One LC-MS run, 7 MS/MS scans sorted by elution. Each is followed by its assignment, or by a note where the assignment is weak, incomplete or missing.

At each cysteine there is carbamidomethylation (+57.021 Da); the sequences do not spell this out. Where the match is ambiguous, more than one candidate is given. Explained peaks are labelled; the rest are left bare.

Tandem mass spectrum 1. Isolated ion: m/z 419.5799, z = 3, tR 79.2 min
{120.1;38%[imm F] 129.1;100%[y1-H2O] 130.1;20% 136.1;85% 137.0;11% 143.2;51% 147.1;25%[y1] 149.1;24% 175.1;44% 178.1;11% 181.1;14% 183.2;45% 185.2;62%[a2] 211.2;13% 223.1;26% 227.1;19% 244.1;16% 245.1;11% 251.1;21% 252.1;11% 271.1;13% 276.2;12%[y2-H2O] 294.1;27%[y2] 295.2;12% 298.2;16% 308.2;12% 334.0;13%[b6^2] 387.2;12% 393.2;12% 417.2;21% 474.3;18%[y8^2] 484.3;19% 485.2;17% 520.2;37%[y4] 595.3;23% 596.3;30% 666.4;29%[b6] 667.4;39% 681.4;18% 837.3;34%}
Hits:
* VIPLDKAPEFK [99%]
Calculated mass: 1255.7176 Da; Precursor error: +0.2 ppm; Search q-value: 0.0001; Protein's organism: Escherichia coli

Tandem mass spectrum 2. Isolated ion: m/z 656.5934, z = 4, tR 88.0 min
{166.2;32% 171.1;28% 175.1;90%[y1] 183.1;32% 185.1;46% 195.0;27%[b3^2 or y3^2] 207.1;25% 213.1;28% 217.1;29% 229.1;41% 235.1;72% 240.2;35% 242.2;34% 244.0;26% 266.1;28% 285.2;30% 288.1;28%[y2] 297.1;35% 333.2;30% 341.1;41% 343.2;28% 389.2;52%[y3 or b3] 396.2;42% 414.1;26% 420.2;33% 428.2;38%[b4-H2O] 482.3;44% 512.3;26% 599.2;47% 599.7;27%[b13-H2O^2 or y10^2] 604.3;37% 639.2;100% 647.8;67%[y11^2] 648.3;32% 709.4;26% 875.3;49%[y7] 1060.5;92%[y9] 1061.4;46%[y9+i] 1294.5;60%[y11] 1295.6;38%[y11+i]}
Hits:
* EKMGSTGIGNGIAIPHGKLEEDTLR [90%]
Calculated mass: 2622.3435 Da; Precursor error: +0.4 ppm; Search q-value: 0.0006; Protein's organism: Escherichia coli

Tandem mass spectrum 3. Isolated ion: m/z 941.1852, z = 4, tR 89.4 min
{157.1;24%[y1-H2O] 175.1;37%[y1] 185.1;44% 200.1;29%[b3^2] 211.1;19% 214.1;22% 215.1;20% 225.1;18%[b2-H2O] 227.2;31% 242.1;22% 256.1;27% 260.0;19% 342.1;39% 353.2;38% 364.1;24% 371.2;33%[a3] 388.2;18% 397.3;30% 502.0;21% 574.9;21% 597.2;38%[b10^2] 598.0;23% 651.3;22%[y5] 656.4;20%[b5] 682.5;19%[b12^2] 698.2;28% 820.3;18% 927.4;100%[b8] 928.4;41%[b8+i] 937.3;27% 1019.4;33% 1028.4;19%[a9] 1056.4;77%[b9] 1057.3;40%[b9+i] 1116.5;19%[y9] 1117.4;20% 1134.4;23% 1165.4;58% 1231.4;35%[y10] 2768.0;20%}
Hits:
* ELREQVGDEHIGVIPEDCYYKDQSHLSMEER [90%]
Calculated mass: 3760.7097 Da; Precursor error: +0.5 ppm; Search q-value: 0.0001; Protein's organism: Escherichia coli

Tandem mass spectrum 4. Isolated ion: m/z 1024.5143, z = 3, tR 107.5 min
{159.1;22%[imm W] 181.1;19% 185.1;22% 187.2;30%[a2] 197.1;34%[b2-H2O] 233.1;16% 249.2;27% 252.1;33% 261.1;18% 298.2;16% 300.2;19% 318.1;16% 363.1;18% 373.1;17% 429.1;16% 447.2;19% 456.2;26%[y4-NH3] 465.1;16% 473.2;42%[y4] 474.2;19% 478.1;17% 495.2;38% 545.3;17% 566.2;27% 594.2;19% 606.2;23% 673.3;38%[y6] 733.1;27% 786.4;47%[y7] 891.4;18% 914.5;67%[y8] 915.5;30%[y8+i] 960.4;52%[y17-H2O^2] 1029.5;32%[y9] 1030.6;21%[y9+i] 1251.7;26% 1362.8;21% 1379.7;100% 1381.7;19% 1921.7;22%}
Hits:
* ITESEFLWQHNQDPM(+15.99)AVDKLAEGIRK [60%]

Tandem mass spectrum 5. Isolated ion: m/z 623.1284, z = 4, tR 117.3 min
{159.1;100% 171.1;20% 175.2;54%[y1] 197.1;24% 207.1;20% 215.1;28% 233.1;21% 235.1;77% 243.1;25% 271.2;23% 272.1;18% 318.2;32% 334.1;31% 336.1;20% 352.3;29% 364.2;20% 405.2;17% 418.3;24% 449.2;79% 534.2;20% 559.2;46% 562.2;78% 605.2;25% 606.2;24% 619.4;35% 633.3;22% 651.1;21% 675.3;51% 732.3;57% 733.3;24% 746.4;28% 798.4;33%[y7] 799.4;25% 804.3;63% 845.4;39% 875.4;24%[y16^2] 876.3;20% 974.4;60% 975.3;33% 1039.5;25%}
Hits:
* LLQLSQGQAVKGNQLLPVSLVKR [60%]

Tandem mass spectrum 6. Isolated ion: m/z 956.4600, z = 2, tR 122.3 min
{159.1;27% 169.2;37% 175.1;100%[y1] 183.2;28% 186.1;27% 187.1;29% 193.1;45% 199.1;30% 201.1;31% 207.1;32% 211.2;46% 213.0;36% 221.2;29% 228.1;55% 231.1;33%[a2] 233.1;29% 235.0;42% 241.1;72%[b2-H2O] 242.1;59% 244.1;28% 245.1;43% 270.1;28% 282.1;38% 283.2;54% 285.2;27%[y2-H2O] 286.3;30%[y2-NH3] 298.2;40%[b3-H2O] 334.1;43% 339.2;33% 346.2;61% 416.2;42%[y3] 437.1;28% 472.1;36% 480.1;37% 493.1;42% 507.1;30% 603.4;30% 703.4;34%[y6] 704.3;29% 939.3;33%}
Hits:
* EEGYSFDFAYTSVLKR [60%]

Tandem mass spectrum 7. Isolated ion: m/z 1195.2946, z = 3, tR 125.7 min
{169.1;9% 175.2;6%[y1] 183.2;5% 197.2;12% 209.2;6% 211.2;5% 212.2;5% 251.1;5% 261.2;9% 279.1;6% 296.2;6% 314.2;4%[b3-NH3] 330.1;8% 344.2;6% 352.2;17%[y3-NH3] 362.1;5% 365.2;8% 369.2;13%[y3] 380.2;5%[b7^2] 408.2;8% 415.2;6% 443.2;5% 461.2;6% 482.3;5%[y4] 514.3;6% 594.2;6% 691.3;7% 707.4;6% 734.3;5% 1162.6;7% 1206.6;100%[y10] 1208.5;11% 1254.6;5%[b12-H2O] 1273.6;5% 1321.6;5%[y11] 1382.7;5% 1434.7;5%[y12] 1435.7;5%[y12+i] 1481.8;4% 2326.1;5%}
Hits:
* KTTGDKQAFHSAHVQPVFAVLDPVYTYTLPPR [90%]
Calculated mass: 3582.8623 Da; Precursor error: -0.1 ppm; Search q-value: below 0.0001; Protein's organism: Escherichia coli

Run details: Sample origin: Escherichia coli. The sample: material: cells. Protease used: trypsin. Instrument: Orbitrap Fusion Lumos. Fragment m/z values are accurate only to about 0.5.